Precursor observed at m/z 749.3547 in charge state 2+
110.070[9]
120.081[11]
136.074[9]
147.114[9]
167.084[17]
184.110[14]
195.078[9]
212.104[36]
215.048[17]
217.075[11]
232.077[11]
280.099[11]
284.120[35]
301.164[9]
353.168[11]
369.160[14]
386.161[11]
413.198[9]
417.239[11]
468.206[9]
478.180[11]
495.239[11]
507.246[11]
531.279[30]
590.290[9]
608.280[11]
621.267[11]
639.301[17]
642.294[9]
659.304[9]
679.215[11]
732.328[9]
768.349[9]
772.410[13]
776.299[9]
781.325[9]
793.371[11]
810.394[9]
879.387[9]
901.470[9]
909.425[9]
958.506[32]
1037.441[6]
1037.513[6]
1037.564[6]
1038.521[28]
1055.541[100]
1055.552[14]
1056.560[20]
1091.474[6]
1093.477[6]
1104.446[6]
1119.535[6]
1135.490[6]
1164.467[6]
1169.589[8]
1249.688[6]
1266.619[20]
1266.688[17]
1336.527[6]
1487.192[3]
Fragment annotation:
| m/z | ion |
|---|---|
| 147.11 | y1 |
| 417.24 | y4 |
| 531.28 | y5 |
| 901.47 | y8 |
| 958.51 | y9 |
| 1055.55 | y10 |
| 1169.59 | y11 |
| 1266.62 | y12 |
| 232.08 | b2 |
| 1038.52 | y10-NH3 |
Suggested sequence: AC[+57.0215]PNPGELQNGNVK
Confidence: 0.90
Mods: carbamidomethylation on C2
Theoretical neutral mass: 1496.7042 Da
Error: -6.2 ppm
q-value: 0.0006
Neutral mass: 1496.695 Da
Order not shown by the fragments: A1-C2, E7-Q9, G11-V13

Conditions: The sample was prepared from Oryctolagus cuniculus. Sample conditions: strain: paternal line R; material: seminal plasma; extract: 1D SDS-PAGE gel slices, in-gel trypsin digest. The peptides come from proteins digested with trypsin. The data come from TripleTOF 5600.